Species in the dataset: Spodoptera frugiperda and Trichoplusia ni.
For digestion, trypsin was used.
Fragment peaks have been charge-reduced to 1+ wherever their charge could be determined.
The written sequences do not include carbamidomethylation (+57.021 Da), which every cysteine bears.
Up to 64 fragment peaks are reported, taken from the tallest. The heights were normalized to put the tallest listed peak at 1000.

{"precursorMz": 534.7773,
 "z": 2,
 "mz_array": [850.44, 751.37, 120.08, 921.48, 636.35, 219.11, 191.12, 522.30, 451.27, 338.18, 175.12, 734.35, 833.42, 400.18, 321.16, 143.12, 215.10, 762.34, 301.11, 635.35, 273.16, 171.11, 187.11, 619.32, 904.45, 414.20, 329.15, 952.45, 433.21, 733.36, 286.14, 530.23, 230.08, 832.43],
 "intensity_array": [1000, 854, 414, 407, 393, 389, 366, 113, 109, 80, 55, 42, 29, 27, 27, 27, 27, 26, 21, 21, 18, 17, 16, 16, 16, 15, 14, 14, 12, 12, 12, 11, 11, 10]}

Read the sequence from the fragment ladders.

Precursor m/z = 534.7773, charge = 2+, neutral mass = 1067.540 Da.

The y ladder begins at 19.018 (water plus a proton) and is read from the C-terminus:
y1 175.12: +156.10 = R
y2 338.18: +163.06 = Y
y3 451.27: +113.09 = L/I
y4 522.30: +71.03 = A
y5 636.35: +114.05 = N
y6 751.37: +115.02 = D
y7 850.44: +99.07 = V
y8 921.48: +71.04 = A
Mass difference, last y ion to MH+: 147.07 = F

b series, read from the N-terminus, starting from a proton (1.007):
b2 219.11: +218.10 = possibly A + F (order not shown)
b4 433.21: +214.10 = possibly D + V (order not shown)

For the matched peptide, FAVDNAIYR, the calculated mass is 1067.540 Da. The steps do not tell L from I, so the letters chosen there are not shown by the ladders.

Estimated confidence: 99%
Explained peaks:
mz,ion
175.12,y1
338.18,y2
451.27,y3
522.30,y4
636.35,y5
751.37,y6
850.44,y7
921.48,y8
219.11,b2
433.21,b4
321.16,y2-17
619.32,y5-17
733.36,y6-18
734.35,y6-17
832.43,y7-18
833.42,y7-17
904.45,y8-17
530.23,b5-17
191.12,a2
143.12,internal-AV-28
171.11,internal-AV
187.11,internal-VD-28
215.10,internal-VD
230.08,internal-DN
286.14,internal-AVD
301.11,internal-DNA
329.15,internal-VDN
400.18,internal-AVDN
414.20,internal-DNAI
120.08,immonium F